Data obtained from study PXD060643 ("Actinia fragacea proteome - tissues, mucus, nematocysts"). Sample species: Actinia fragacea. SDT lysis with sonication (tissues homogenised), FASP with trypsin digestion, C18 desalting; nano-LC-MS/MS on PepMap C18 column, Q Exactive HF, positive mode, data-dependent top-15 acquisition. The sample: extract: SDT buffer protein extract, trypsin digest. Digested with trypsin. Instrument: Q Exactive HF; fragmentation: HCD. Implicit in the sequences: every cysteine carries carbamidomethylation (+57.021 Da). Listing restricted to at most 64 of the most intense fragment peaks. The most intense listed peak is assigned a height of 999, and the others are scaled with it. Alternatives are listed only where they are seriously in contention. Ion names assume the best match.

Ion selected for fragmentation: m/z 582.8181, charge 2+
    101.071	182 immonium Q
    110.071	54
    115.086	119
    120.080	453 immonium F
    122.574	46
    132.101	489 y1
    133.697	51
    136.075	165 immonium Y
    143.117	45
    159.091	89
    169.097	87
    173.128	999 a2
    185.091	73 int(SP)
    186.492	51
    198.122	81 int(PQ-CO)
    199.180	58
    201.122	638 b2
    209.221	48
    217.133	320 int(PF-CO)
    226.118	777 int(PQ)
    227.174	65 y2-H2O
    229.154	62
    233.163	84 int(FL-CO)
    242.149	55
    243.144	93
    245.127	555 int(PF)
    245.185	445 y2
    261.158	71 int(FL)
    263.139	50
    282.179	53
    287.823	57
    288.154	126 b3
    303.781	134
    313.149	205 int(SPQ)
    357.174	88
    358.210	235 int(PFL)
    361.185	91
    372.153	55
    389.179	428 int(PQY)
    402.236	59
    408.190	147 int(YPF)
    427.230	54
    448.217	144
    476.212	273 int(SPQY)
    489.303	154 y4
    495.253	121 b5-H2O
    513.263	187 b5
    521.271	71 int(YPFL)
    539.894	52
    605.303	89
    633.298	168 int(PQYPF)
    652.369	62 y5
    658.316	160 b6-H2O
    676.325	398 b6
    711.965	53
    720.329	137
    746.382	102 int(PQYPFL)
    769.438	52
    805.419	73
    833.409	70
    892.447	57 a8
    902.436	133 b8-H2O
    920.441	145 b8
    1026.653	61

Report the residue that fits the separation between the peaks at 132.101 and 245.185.
Gap 113.084: leucine or isoleucine (L/I), residue mass 113.084.

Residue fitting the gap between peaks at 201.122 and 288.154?
The spacing comes out at 87.032. That corresponds to serine (S), residue mass 87.032.

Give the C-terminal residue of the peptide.
Leucine or isoleucine (L/I)

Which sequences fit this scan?
SISPQYPFLL
ID confidence: 99%
Not ruled out: none close

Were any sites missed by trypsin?
None.